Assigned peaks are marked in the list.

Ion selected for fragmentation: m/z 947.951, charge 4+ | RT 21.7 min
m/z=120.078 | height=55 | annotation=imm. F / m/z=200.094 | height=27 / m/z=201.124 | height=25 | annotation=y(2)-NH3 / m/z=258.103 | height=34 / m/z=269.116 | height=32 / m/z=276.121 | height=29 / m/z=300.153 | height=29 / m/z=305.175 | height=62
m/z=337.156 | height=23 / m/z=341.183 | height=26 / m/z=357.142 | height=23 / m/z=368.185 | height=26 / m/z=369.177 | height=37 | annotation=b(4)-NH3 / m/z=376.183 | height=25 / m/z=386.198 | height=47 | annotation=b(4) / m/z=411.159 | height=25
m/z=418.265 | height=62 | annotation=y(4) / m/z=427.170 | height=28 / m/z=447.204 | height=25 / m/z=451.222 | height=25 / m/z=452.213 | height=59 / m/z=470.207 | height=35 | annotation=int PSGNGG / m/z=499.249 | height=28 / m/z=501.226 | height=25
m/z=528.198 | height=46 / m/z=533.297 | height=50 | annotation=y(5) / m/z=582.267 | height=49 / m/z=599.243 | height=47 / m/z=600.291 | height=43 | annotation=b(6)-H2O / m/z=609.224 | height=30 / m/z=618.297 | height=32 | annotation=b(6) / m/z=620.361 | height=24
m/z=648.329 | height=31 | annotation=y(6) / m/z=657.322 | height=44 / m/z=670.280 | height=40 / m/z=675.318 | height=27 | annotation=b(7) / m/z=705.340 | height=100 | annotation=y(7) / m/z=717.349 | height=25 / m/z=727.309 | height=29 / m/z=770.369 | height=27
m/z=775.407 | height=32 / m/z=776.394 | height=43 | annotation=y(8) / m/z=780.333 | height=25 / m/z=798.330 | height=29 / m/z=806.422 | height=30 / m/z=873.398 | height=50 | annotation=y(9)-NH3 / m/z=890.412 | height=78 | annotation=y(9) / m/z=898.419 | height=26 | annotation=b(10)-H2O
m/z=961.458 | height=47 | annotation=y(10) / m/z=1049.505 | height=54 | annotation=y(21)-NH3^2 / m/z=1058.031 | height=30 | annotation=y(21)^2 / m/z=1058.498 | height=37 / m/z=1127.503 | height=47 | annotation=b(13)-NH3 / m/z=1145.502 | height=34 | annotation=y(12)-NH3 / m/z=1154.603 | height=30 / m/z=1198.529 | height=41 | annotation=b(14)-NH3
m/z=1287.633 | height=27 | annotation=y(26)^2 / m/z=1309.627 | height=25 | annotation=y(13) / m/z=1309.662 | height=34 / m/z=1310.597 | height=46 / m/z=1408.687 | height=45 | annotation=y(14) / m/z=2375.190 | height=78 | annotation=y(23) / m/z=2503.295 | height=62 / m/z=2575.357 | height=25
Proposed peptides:
1) QASVTMGPSGNGGAAGAFLDAALAQHVFNSANAGN[Deamidated]DLSAK	90%
Chemical formula: C160H250N48O57S; Explained intensity: 48%; Protein match: Hop family adhesin AlpB (alpB, A0A7K1P1C6); Taxon: Helicobacter pylori; Order taken from the database: Q1-V4, T5-M6, P8-A14, A15-A17, F18-L19, D20-H26, F28-S30, L37-K40

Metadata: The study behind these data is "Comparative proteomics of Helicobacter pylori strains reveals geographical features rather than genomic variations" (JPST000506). Conditions of this sample: organism: Helicobacter pylori. The peptides result from digestion with trypsin.